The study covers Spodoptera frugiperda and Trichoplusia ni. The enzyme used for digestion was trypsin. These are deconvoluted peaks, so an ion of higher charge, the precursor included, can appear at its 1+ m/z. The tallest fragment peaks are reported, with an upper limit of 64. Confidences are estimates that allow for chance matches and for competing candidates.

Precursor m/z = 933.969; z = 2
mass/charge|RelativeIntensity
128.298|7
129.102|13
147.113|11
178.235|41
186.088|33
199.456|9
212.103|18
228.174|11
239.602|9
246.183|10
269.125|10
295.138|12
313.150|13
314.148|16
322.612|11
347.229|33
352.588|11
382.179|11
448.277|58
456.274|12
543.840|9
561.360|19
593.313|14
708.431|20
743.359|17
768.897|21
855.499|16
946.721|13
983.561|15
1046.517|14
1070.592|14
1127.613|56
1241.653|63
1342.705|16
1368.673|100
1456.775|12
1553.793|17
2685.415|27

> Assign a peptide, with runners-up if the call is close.
1) ANAGPNTNGSQFFITTVK [0.99]

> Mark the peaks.
147.113	y1
246.183	y2
347.229	y3
448.277	y4
561.360	y5
708.431	y6
855.499	y7
983.561	y8
1070.592	y9
1127.613	y10
1241.653	y11
1342.705	y12
1553.793	y14
186.088	b2
314.148	b4
129.102	y1-H2O
768.897	y14-NH3^2+
212.103	internal PN
269.125	internal GPN
295.138	internal PNT-H2O
313.150	internal PNT

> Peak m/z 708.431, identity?
That's y6 at m/z 708.431, in other words the last 6 residues (FITTVK), charge 1+.

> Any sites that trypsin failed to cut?
There are none.